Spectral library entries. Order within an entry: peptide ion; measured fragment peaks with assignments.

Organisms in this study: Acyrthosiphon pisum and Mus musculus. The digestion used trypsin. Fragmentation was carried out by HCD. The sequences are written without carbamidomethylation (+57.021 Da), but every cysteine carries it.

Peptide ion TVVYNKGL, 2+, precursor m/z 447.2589
m/z 110.071 | intensity 49
m/z 120.081 | intensity 29
m/z 126.128 | intensity 32
m/z 127.125 | intensity 48
m/z 127.131 | intensity 36
m/z 128.107 | intensity 65
m/z 128.134 | intensity 66
m/z 129.102 | intensity 277
m/z 129.131 | intensity 71
m/z 130.069 | intensity 16
m/z 134.148 | intensity 30
m/z 136.076 | intensity 138 | label Y immonium
m/z 149.045 | intensity 53
m/z 151.042 | intensity 19
m/z 155.118 | intensity 20
m/z 167.055 | intensity 38
m/z 169.052 | intensity 15
m/z 171.149 | intensity 31
m/z 173.128 | intensity 1000 | label a2
m/z 175.119 | intensity 40
m/z 178.053 | intensity 31
m/z 198.124 | intensity 16
m/z 201.123 | intensity 209 | label b2
m/z 209.092 | intensity 46
m/z 210.025 | intensity 27
m/z 223.064 | intensity 20
m/z 225.043 | intensity 26
m/z 225.135 | intensity 23
m/z 226.119 | intensity 132
m/z 227.040 | intensity 15
m/z 233.973 | intensity 14
m/z 235.144 | intensity 97 | label int(VY-CO)
m/z 239.106 | intensity 19
m/z 243.145 | intensity 139 | label int(NK)
m/z 263.139 | intensity 70 | label int(VY)
m/z 272.107 | intensity 16
m/z 278.114 | intensity 50 | label int(YN)
m/z 300.167 | intensity 16 | label int(NKG)
m/z 300.192 | intensity 15 | label b3
m/z 305.214 | intensity 21
m/z 317.218 | intensity 140 | label y3
m/z 341.018 | intensity 20
m/z 343.014 | intensity 61
m/z 344.994 | intensity 14
m/z 359.029 | intensity 83
m/z 361.026 | intensity 218
m/z 362.236 | intensity 16
m/z 377.182 | intensity 34 | label int(VYN)
m/z 389.182 | intensity 48
m/z 406.209 | intensity 29 | label int(YNK)
m/z 414.235 | intensity 19 | label y4-NH3
m/z 419.257 | intensity 22
m/z 431.261 | intensity 73 | label y4
m/z 463.230 | intensity 23 | label int(YNKG)
m/z 488.251 | intensity 15
m/z 505.277 | intensity 14 | label int(VYNK)
m/z 545.271 | intensity 19
m/z 562.298 | intensity 33
m/z 577.298 | intensity 26 | label b5
m/z 594.325 | intensity 77 | label y5
m/z 598.367 | intensity 22
m/z 676.366 | intensity 28 | label y6-NH3
m/z 693.393 | intensity 68 | label y6
m/z 737.436 | intensity 19
Confidence in the match: very likely, 95%